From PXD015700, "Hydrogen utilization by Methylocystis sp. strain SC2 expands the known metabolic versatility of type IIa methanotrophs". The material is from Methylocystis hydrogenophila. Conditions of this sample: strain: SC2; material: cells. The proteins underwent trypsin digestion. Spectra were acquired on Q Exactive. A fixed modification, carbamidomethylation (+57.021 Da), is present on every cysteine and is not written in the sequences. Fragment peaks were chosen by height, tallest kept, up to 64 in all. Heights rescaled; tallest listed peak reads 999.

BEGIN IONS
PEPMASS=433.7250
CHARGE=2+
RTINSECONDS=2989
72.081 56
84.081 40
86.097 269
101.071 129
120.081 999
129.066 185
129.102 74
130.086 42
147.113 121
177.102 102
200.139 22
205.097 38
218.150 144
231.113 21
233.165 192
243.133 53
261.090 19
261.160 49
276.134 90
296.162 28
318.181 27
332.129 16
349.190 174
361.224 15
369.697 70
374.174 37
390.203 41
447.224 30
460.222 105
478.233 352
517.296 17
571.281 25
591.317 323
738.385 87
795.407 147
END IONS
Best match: AGFIEMAK
Reliability: confident
Molecular formula: C39H63N9O11S; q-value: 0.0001
Labelled peaks:
immonium F 120.081
y4 478.233
y5 591.317
immonium L/I 86.097
int(FI-CO) 233.165
b2 129.066
y3 349.190
y7 795.407
y2 218.150
a2 101.071
y1 147.113
y4-H2O 460.222
int(GF-CO) 177.102
b3 276.134
y6 738.385
y1-H2O 129.102
y6++ 369.697
int(IE) 243.133
int(FI) 261.160
y1-NH3 130.086
int(FIE) 390.203
immonium K-NH3 84.081
int(GF) 205.097
int(IEM) 374.174
int(GFIE) 447.224
y5++ 296.162
int(GFI) 318.181
y2-H2O 200.139
int(EM) 261.090
int(EMA) 332.129